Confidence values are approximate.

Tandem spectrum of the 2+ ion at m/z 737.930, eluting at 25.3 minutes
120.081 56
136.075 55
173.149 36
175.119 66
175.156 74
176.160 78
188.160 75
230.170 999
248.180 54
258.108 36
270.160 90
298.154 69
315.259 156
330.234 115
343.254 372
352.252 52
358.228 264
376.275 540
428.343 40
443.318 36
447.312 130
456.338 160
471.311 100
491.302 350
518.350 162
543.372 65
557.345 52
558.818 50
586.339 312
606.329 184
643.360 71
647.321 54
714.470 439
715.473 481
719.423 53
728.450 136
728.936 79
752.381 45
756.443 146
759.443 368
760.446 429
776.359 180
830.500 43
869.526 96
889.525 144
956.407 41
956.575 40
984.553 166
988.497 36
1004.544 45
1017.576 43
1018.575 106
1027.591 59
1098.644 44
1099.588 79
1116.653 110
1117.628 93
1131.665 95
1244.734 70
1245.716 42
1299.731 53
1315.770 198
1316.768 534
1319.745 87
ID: (+229.16)-QLDGLLN(+0.98)DK(+229.16) - 99%
Elemental formula: C59[13C]8H113N13[15N]2O21
Theoretical neutral mass: 1473.8445 Da
Bond coverage: 8 of 8
Stretches of unproven order: none
Marked peaks: y1 (376.275), y2 (491.302), y3 (606.329), y6 (889.525), y7 (1004.544), y8 (1117.628), b1 (358.228), b2 (471.311), b3 (586.339), b4 (643.360), b5 (756.443), b6 (869.526), b7 (984.553), b8 (1099.588), a1 (330.234), a2 (443.318), a5 (728.450), whole tag (230.170)

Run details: The sample was prepared from Gallus gallus. Recorded for this sample: strain: specific-pathogen-free chicken; material: bursa of Fabricius; fraction: 5. Digestion: trypsin. These are HCD spectra acquired on Q Exactive Plus.